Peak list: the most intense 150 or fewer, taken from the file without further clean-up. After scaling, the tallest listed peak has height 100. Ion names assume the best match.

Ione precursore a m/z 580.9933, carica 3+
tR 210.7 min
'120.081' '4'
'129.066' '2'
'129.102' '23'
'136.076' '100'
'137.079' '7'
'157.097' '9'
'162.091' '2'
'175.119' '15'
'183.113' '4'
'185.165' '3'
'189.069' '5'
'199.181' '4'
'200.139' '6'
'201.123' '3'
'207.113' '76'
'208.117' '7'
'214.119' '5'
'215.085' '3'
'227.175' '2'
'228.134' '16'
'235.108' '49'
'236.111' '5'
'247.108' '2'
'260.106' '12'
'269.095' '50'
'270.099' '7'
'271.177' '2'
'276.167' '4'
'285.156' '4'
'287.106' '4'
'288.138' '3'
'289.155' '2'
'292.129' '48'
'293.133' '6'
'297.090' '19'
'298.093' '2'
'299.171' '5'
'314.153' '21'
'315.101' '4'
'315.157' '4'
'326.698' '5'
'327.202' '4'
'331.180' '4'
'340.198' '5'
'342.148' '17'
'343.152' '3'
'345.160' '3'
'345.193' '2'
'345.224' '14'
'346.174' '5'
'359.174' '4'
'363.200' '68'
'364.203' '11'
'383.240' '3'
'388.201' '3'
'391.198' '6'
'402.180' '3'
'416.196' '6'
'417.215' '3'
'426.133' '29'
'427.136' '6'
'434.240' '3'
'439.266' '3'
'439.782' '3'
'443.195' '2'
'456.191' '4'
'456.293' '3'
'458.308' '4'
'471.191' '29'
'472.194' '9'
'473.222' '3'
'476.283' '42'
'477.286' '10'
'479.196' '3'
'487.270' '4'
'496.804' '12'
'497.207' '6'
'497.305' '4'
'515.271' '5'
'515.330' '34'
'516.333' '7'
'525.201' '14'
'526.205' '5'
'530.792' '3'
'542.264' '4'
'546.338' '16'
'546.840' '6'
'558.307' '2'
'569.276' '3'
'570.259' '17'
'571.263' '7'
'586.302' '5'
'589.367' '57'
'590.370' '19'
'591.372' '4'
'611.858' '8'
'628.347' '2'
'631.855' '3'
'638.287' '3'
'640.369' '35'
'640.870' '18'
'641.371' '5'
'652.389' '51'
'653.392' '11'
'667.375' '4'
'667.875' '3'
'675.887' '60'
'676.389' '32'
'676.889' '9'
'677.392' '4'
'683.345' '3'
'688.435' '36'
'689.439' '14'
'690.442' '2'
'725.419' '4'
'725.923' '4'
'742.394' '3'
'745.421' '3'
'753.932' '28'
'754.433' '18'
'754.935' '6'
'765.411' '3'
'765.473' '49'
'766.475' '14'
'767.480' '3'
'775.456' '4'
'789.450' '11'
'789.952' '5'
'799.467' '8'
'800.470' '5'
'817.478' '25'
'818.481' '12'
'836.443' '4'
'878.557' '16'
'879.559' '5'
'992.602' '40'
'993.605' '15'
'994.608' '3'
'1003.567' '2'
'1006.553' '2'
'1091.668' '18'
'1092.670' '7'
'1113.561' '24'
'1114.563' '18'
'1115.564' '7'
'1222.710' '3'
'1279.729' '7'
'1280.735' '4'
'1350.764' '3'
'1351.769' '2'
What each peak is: 129.066 is internal AG | 129.102 is internal GV-28 | 136.076 is immonium Y | 137.079 is immonium Y iso1 | 157.097 is internal GV | 175.119 is y1 | 189.069 is internal GM | 199.181 is internal IL-28 | 200.139 is internal NI-28 | 207.113 is a2 | 208.117 is a2 iso1 | 214.119 is internal VN | 227.175 is internal IL | 228.134 is internal NI | 235.108 is b2 | 236.111 is b2 iso1 | 260.106 is internal AGM | 271.177 is y2-17 | 285.156 is internal GVAG | 288.138 is internal GMV | 292.129 is b3 | 293.133 is b3 iso1 | 299.171 is internal AGVA | 326.698 is y6^2 | 327.202 is internal VNI | 345.160 is internal MVN | 345.224 is y3 | 359.174 is internal VAGM | 383.240 is y7^2 | 391.198 is b4 | 402.180 is internal GMVN | 439.782 is y8^2 | 458.308 is y4 | 496.804 is y9^2 | 497.305 is y9^2 iso1 | 515.330 is y5 | 516.333 is y5 iso1 | 546.338 is y10^2 | 546.840 is y10^2 iso1 | 611.858 is y11^2 | 631.855 is y12-17^2 | 640.369 is y12^2 | 640.870 is y12^2 iso1 | 641.371 is y12^2 iso2 | 652.389 is y6 | 653.392 is y6 iso1 | 667.375 is y13-17^2 | 667.875 is y13-17^2 iso1 | 675.887 is y13^2 | 676.389 is y13^2 iso1 | 676.889 is y13^2 iso2 | 677.392 is y13^2 iso3 | 725.419 is y14^2 | 725.923 is y14^2 iso1 | 745.421 is y15-17^2 | 753.932 is y15^2 | 754.433 is y15^2 iso1 | 754.935 is y15^2 iso2 | 765.473 is y7 | 766.475 is y7 iso1 | 767.480 is y7 iso2 | 789.450 is y16^2 | 789.952 is y16^2 iso1 | 878.557 is y8 | 879.559 is y8 iso1 | 992.602 is y9 | 993.605 is y9 iso1 | 994.608 is y9 iso2 | 1091.668 is y10 | 1092.670 is y10 iso1 | 1222.710 is y11 | 1279.729 is y12 | 1280.735 is y12 iso1 | 1350.764 is y13 | 1351.769 is y13 iso1
Ranking:
1) YAGVAGMVNILHGIGLR	almost certain
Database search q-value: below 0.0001
Probable co-eluting peptide: C(nem)LEVLISTR/2 at m/z 579.82, with 276.167 is y2 | 342.148 is b2 | 363.200 is y3 | 471.191 is b3 | 476.283 is y4 | 570.259 is b4 | 589.367 is y5 | 683.345 is b5 | 688.435 is y6 | 817.478 is y7

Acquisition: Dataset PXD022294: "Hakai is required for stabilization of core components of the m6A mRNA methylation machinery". The sample was sourced from Drosophila melanogaster. Digestion protease: trypsin. The instrument in this experiment was Q Exactive Plus; ions were fragmented by HCD.